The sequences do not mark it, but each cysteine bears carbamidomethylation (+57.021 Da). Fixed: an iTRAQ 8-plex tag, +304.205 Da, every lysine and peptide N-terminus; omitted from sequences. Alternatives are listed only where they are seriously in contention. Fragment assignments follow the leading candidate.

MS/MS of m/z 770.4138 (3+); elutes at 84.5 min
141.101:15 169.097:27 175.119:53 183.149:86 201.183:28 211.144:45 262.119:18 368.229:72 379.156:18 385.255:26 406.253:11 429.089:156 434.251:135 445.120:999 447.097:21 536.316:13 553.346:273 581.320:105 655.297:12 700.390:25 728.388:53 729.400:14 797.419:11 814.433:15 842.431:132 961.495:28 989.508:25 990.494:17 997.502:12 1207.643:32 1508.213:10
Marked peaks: y1 = 175.119; y3-17 = 368.229; y3 = 385.255; a1 = 406.253; b1 = 434.251; y5-17 = 536.316; y5 = 553.346; b2 = 581.320; internal PLSNQD = 655.297; a3 = 700.390; b3 = 728.388; b3 M+1 = 729.400; a4 = 814.433; b4 = 842.431; a5 = 961.495; b5 = 989.508; y9 = 997.502; y11 = 1207.643
Proposed peptide: EFFNFLPLSNQDPAPIR, very high
Elemental formula: C101[13C]7H161N26[15N]O29
Calculated mass: 2308.2159 Da
Precursor error: +1.6 ppm
Share of listed intensity explained: 42%
Bond coverage: 10 of 16
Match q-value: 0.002
Neutral mass: 2308.220 Da

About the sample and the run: The sample comes from Rattus rattus. Experimental condition: material: INS-1E insulinoma cells; strain: INS-1E. Protein digestion was performed with trypsin. Precursors were fragmented using HCD; instrument: LTQ Orbitrap Velos.